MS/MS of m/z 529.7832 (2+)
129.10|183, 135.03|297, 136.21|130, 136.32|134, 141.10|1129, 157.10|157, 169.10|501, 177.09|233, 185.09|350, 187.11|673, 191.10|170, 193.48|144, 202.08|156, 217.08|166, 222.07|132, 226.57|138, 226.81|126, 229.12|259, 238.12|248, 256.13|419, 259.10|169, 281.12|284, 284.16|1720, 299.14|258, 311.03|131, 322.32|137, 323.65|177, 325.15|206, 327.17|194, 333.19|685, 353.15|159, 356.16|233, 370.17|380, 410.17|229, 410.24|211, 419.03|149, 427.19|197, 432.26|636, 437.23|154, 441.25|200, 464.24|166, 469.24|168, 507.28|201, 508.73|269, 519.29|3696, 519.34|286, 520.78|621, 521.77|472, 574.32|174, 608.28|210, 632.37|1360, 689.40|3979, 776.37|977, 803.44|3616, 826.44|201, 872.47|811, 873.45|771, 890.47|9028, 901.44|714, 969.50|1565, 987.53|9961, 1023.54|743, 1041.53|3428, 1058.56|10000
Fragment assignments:
| m/z | ion |
|---|---|
| 177.09 | y2 |
| 333.19 | y3 |
| 432.26 | y4 |
| 519.29 | y5 |
| 632.37 | y6 |
| 689.40 | y7 |
| 803.44 | y8 |
| 890.47 | y9 |
| 987.53 | y10 |
| 169.10 | b2 |
| 256.13 | b3 |
| 370.17 | b4 |
| 427.19 | b5 |
| 872.47 | y9-18 |
| 873.45 | y9-17 |
| 238.12 | b3-18 |
| 353.15 | b4-17 |
| 410.17 | b5-17 |
| 141.10 | a2 |
| 520.78 | precursor-18^2 |
| 1058.56 | precursor |
| 157.10 | PS-28 internal |
| 185.09 | PS internal |
| 187.11 | SV internal |
| 202.08 | SN internal |
| 259.10 | SNG internal |
| 281.12 | PSN-18 internal |
| 299.14 | PSN internal |
| 356.16 | PSNG internal |
| 469.24 | PSNGL internal |
Call: APSNGLSVRSA
Estimated probability: 99%
Lower-ranked matches: nothing close
PTMs: none
Monoisotopic mass: 1057.5516 Da
Error: +0.2 ppm
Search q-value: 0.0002
Order not fixed by the main ion series: S10-A11

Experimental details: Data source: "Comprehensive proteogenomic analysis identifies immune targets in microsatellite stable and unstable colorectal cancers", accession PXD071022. Derived from Homo sapiens. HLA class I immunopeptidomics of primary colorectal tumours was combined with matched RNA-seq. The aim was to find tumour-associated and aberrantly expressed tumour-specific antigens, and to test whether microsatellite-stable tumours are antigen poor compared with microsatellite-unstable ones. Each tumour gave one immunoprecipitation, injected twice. Sample conditions: material: primary tumor tissue (large intestine); clinical group: mucinous adenocarcinoma; extract: HLA class I peptides (W6/32 immunoprecipitation). Take into account that no protease digestion was applied to these peptides. What were the spectra measured on? Orbitrap Ascend.